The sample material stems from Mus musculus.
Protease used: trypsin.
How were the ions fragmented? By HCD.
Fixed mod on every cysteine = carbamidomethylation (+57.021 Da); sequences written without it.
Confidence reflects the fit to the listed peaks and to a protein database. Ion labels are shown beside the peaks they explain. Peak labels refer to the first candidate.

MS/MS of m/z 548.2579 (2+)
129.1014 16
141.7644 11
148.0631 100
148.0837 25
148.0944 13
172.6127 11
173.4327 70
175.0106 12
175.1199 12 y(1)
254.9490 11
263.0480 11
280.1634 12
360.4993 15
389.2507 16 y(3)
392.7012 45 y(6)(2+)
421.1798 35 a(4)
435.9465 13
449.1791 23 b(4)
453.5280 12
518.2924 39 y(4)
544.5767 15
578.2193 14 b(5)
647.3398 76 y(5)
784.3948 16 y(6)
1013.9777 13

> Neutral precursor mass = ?
Subtract 1.00728 from the m/z and multiply the result by 2: 1094.501 Da.

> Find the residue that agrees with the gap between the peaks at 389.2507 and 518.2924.
They sit 129.0417 apart, and that matches glutamate (E) (residue mass 129.0426).

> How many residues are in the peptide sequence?
9 amino acid residues.

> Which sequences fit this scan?
- (pyro)-QEAHEETLR, 0.99

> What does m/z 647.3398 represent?
m/z 647.3398 is y(5): the last 5 residues (EETLR), charge 1+.

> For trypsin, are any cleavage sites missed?
None present.

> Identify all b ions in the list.
b4 and b5.